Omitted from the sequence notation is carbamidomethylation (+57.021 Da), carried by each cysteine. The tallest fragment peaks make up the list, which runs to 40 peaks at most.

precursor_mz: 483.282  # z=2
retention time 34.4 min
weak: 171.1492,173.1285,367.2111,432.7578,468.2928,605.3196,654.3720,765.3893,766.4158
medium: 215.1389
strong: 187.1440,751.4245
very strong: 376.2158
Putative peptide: TLPWAHLK
Match probability: 0.99
Modified residues: none
Elemental formula: C47H72N12O10
Peak labels: 468.2928 [y4], 654.3720 [y5], 751.4245 [y6], 376.2158 [y6++], 432.7578 [y7++], 215.1389 [b2], 187.1440 [a2], 605.3196 [PWAHL internal]

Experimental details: Which fragmentation method? HCD. Sample: chemically synthesised peptides.